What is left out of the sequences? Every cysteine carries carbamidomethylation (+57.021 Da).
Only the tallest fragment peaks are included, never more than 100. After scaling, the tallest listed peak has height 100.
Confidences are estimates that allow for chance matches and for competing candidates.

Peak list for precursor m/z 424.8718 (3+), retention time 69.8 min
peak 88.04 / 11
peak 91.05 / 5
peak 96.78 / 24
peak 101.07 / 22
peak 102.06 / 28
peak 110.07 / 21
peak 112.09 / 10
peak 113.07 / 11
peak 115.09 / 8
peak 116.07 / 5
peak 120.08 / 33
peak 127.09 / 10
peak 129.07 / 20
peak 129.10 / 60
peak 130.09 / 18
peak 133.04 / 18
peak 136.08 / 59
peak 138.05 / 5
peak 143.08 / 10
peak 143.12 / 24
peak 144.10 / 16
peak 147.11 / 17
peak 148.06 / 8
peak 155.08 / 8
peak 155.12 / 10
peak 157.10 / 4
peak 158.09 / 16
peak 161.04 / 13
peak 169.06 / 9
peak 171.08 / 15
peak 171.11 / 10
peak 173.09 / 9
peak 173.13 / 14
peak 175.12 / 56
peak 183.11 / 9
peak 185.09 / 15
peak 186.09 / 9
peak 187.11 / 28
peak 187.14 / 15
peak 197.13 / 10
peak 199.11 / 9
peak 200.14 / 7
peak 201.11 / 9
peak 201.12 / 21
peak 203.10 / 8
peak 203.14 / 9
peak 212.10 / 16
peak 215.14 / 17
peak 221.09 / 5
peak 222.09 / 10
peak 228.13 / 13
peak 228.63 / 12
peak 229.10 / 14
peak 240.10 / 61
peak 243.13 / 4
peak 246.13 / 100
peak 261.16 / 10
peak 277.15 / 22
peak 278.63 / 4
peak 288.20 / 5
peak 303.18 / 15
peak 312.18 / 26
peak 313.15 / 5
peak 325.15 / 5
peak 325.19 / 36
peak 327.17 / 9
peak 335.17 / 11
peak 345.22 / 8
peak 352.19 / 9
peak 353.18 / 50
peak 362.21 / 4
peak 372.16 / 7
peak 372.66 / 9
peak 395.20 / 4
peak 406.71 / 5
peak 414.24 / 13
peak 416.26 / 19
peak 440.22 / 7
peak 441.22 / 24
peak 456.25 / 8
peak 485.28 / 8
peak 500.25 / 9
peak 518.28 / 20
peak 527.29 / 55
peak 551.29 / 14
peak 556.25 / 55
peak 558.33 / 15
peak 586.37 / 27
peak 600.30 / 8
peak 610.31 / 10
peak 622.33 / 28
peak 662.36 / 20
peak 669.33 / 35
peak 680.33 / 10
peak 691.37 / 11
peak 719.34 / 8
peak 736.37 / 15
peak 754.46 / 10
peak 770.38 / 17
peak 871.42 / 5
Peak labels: 175.12 y1 +R | 312.18 y2 +H | 441.22 y3 +E | 556.25 y4 +D | 278.63 y4(2+) | 669.33 y5 +L | 335.17 y5(2+) | 770.38 y6 +T | 871.42 y7 +T | 500.25 y9(2+) +GA | 158.09 y1-17 | 133.04 a1 | 246.13 a2 | 88.04 imm. D | 102.06 imm. E | 110.07 imm. H | 112.09 imm. R-17
Match: CIGATTLDEHR (firm, 99%)
Formula: C51H85N17O19S | Calculated monoisotopic mass: 1271.5928 Da | Precursor error: +0.6 ppm | Matched intensity: 26% | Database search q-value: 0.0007 | Observed mass: 1271.594 Da | Residues whose order the peaks leave open: C1-I2, G3-A4

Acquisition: Sample conditions: organism: Synechococcus; treatment: cyanophage infection. Protease for the digest: trypsin. MS2 spectra: HCD, acquired on Q Exactive.